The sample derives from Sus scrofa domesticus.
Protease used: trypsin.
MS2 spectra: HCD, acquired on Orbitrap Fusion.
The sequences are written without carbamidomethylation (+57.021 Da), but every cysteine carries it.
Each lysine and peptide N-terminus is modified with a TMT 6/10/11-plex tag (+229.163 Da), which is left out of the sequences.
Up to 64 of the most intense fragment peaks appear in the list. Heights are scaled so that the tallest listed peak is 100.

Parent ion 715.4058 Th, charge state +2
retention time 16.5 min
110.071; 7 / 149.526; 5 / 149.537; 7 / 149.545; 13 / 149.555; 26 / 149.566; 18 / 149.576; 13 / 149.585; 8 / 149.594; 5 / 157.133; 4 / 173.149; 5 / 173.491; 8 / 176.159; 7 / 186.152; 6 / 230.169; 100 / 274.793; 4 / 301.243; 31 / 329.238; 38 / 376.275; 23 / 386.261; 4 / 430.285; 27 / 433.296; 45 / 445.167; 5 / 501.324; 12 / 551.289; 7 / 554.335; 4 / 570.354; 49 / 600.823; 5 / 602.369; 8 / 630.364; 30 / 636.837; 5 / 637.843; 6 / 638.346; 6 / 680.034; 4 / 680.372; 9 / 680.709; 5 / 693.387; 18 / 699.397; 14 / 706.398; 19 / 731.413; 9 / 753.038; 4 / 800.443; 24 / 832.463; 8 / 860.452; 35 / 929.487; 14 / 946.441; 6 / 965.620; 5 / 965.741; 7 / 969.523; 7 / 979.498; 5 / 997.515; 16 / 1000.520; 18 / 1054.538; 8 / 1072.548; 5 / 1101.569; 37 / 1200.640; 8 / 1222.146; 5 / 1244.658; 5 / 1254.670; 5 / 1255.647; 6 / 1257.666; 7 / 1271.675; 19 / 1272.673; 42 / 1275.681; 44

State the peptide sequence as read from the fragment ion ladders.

The 2+ precursor ion, m/z 715.4058, has neutral mass 1428.797 Da.

y ladder (C-terminus first), start = water + proton (19.018):
y1 376.275: +357.257 = K(+229.16)
y2 433.296: +57.021 = G
y3 570.354: +137.058 = H
y4 699.397: +129.043 = E
y5 800.443: +101.046 = T
y6 929.487: +129.044 = E
y7 1000.520: +71.033 = A
y8 1101.569: +101.049 = T
Taking the last y ion from MH+ leaves 328.24 = V with the terminal +229.16

b series, read from the N-terminus, beginning at a proton (1.007):
b1 329.238: +328.231 = V with the terminal +229.16
b2 430.285: +101.047 = T
b3 501.324: +71.039 = A
b4 630.364: +129.040 = E
b5 731.413: +101.049 = T
b6 860.452: +129.039 = E
b7 997.515: +137.063 = H
b8 1054.538: +57.023 = G
The whole peptide (MH+ - H2O) lies 357.26 above the last b ion, matching K(+229.16)

The matched peptide reads VTAETEHGK and has a calculated mass of 1428.798 Da.

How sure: high
Identified fragments:
376.275	y1
433.296	y2
570.354	y3
699.397	y4
800.443	y5
929.487	y6
1000.520	y7
1101.569	y8
551.289	y8(2+)
329.238	b1
430.285	b2
501.324	b3
630.364	b4
731.413	b5
860.452	b6
997.515	b7
1054.538	b8
979.498	b7-H2O
301.243	a1
602.369	a4
832.463	a6
969.523	a7
706.398	p-H2O(2+)
110.071	immonium H
230.169	cleaved tag